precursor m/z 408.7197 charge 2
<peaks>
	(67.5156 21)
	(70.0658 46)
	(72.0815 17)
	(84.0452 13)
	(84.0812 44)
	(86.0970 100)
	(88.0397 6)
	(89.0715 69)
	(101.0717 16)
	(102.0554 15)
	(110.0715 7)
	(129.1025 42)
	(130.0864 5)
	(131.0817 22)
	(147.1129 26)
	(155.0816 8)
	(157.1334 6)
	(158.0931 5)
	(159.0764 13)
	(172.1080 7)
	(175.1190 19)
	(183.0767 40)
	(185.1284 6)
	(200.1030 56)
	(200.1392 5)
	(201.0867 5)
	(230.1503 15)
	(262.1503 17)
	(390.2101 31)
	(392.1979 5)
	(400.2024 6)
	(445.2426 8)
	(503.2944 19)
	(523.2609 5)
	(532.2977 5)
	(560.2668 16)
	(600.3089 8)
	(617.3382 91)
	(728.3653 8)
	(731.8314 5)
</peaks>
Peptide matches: {"AQNIQSR": "very strong, 99%"}
PTMs: none
Chemical formula: C32H57N13O12
Precursor error: -0.1 ppm
Backbone bonds with an ion: 5 of 6
Protein: Rho GTPase-activating protein 4 (ARHGAP4, P98171)
Location: 362-368
Organism: Homo sapiens
Precursor neutral mass: 815.425 Da
Order not shown by the fragments: A1-Q2
Annotated peaks: {"Q-NH3 immonium": 84.0452, "L/I immonium": 86.0970, "Q immonium": 101.0717, "y1-NH3": 158.0931, "a2": 172.1080, "y1": 175.1190, "b2-NH3": 183.0767, "b2": 200.1030, "y2": 262.1503, "y3": 390.2101, "precursor-NH3++": 400.2024, "y4": 503.2944, "y5-NH3": 600.3089, "y5": 617.3382, "y6-NH3": 728.3653}

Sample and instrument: The sample is from Homo sapiens. Conditions of this sample: strain: M9-ENL1; material: cell lysate; extract: neutravidin pull-down with biotinylated micheliolide probe. The enzyme used for digestion was trypsin. The peptide ions were fragmented by HCD; the mass spectrometer was Q Exactive Plus.